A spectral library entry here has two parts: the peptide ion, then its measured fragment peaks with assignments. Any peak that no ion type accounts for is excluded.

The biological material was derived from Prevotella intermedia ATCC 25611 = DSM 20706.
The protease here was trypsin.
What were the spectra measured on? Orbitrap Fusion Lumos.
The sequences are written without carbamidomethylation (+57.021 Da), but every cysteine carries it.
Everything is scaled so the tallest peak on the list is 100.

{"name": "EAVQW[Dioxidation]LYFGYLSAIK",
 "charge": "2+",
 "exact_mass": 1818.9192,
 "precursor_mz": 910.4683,
 "mz_array": [120.081,129.102,130.086,136.075,147.113,173.092,183.076,201.087,228.134,260.197,272.161,282.145,299.172,300.155,304.166,331.234,332.161,334.177,347.135,368.161,410.204,418.267,428.216,446.204,460.221,481.245,495.222,531.350,628.274,646.281,694.416,751.436,751.885,898.503,1061.568,1174.651,1375.693,1392.720,1503.746,1520.775],
 "intensity_array": [14,23,14,33,33,39,25,97,39,20,10,29,18,21,13,16,18,10,49,24,14,63,9,31,23,11,9,39,27,7,17,67,11,86,100,48,14,30,13,13],
 "label": ["Imm-F","y1-18","y1-17","Imm-Y","y1","a2","b2-18","b2","VQ internal","y2","a3","b3-18","AVQ internal","b3","W[Dioxidation]L-28 internal","y3","W[Dioxidation]L internal","GYL internal","QW[Dioxidation] internal","YFG internal","b4-18","y4","b4","VQW[Dioxidation] internal","QW[Dioxidation]L internal","LYFG internal","W[Dioxidation]LY internal","y5","b5-18","b5","y6","y7","y12-18^2","y8","y9","y10","y11-17","y11","y12-17","y12"]}
Certainty: good